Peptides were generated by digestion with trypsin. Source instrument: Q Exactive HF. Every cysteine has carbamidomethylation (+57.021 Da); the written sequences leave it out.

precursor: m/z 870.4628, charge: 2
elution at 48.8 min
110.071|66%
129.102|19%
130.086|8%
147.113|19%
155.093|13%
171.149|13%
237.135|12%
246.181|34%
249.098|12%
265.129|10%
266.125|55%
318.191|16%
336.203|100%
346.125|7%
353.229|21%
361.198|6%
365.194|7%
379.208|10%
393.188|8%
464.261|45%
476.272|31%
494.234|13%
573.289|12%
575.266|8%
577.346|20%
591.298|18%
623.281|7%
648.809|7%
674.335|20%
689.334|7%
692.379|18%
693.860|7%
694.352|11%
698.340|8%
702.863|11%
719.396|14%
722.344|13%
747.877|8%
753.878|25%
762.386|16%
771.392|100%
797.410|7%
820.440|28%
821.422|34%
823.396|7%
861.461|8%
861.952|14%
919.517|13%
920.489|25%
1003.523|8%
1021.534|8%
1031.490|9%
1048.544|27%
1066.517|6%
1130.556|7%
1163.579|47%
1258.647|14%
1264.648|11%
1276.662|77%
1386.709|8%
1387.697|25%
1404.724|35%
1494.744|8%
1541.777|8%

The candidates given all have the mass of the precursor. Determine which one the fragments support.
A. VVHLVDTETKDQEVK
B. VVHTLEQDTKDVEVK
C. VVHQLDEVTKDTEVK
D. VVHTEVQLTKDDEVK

Answer: C (VVHQLDEVTKDTEVK).

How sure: 0.99
Fragment annotation:
110.071	immonium H
129.102	y1-H2O
130.086	y1-NH3
147.113	y1
171.149	a2
237.135	internal VH
246.181	y2
266.125	internal HQ
318.191	b3-H2O
336.203	b3
346.125	internal DTE
365.194	internal VHQ
379.208	internal HQL
464.261	b4
476.272	y4
494.234	internal HQLD
573.289	y5-H2O
577.346	b5
591.298	y5
692.379	b6
693.860	y12-H2O(2+)
694.352	y12-NH3(2+)
702.863	y12(2+)
719.396	y6
747.877	b13(2+)
762.386	y13-H2O(2+)
771.392	y13(2+)
797.410	b14(2+)
820.440	y7
821.422	b7
861.461	precursor-H2O(2+)
861.952	precursor-NH3(2+)
919.517	y8
920.489	b8
1003.523	b9-H2O
1021.534	b9
1048.544	y9
1163.579	y10
1258.647	y11-H2O
1264.648	b11
1276.662	y11
1386.709	y12-H2O
1387.697	y12-NH3
1404.724	y12
1494.744	b13
1541.777	y13